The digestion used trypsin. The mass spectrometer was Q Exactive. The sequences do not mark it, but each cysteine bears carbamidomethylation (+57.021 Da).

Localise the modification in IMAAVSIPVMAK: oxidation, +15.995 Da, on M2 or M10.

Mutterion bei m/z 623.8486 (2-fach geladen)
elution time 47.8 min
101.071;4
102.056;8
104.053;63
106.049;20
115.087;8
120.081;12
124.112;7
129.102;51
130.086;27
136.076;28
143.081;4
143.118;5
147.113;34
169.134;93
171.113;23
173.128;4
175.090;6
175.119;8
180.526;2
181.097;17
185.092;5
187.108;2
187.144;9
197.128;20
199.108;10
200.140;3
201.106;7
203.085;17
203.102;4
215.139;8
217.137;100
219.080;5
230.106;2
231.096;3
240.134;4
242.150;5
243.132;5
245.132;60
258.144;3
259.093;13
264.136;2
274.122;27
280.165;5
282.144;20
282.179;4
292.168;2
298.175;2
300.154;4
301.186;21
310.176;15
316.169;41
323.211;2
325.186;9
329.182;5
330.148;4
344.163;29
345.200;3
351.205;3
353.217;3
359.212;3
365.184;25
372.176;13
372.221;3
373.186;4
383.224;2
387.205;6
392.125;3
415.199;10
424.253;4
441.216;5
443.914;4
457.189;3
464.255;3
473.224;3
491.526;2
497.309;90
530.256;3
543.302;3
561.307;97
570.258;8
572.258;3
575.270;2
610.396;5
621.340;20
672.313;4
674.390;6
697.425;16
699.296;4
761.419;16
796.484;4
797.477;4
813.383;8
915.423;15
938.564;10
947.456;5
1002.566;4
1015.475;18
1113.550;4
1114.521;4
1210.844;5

Modification site M10, peptide IMAAVSIPVM(ox)AK. Placement on M10 fits b(2) at 245.132, b(3) at 316.169 and y(5) at 561.307; placement on M2 does not.

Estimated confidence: 99%
Peak identities: imm. M at 104.053 | y(1)-H2O at 129.102 | y(1)-NH3 at 130.086 | y(1) at 147.113 | y(2)-H2O at 200.140 | a(2) at 217.137 | int(AVS-H2O) at 240.134 | int(AAV) at 242.150 | b(2) at 245.132 | int(AVS) at 258.144 | int(MAA) at 274.122 | int(SIP-H2O) at 280.165 | int(SIP) at 298.175 | y(3)-CH4SO at 301.186 | b(3) at 316.169 | y(6)-NH3 2+ at 329.182 | int(PVM(ox)) at 344.163 | a(4) at 359.212 | y(3) at 365.184 | b(4) at 387.205 | int(PVM(ox)A) at 415.199 | y(4) at 464.255 | y(5)-CH4SO at 497.309 | y(5) at 561.307 | y(6)-CH4SO at 610.396 | y(6) at 674.390 | y(7)-CH4SO at 697.425 | y(7) at 761.419 | y(10)-CH4SO at 938.564 | y(10) at 1002.566